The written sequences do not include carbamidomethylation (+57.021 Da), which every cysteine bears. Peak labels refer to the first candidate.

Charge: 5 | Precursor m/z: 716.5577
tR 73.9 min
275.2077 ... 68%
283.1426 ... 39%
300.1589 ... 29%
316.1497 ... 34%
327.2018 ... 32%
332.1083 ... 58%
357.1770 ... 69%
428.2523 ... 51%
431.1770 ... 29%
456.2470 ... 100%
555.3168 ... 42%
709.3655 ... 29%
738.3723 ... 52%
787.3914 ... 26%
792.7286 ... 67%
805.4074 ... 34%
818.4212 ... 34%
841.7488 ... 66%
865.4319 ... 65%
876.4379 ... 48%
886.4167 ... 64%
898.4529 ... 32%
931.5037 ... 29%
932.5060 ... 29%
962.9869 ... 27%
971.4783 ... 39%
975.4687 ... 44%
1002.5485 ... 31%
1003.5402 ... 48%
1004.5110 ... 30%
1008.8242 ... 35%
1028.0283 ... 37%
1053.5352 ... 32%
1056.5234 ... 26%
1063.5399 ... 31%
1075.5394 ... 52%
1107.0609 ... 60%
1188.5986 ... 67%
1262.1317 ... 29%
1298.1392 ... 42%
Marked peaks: 275.2077 is y2 +KK | 805.4074 is y7 | 876.4379 is y8 +A | 1004.5110 is y9 +Q | 1075.5394 is y10 +A | 971.4783 is y17^2+ | 1028.0283 is y18^2+ +L | 1063.5399 is y19^2+ +A | 709.3655 is y19^3+ | 1107.0609 is y20^2+ +S | 738.3723 is y20^3+ | 792.7286 is y21^3+ +Y | 1262.1317 is y22^2+ +F | 841.7488 is y22^3+ | 865.4319 is y23^3+ +A | 898.4529 is y24^3+ +V | 1008.8242 is y27^3+ +TN(+0.98)D | 300.1589 is b3 +VEA | 357.1770 is b4 +G | 456.2470 is b5 +V | 555.3168 is b6 +V | 886.4167 is b9 +TN(+0.98)D | 1056.5234 is b11 +VA | 787.3914 is y7-18 | 428.2523 is a5 | 316.1497 is int(VTN(+0.98)) | 327.2018 is int(AGVV) | 332.1083 is int(TN(+0.98)D) | 431.1770 is int(VTN(+0.98)D)
Peptide matches:
1. VEAGVVTN(+0.98)DVAFYSALEEEKHTIAQANAETDKK	high
Theoretical neutral mass: 3577.7424 Da
Precursor error: +2.7 ppm
Share of listed intensity explained: 76%
Species: Myxococcus xanthus
Measured neutral mass: 3577.752 Da
Residues whose order the peaks leave open: V1-A3, T7-D9, E17-I23, N27-D31

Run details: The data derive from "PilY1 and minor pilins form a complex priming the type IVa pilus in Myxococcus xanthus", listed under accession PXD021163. The origin of the sample is Myxococcus xanthus DK 1622. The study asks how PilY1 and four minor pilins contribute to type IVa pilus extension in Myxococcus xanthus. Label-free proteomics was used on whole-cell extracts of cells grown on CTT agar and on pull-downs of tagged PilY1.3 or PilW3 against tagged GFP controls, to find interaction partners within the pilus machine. Recorded for this sample: strain: DK1622 derivative. The proteins had been digested by trypsin. Instrument | Q Exactive.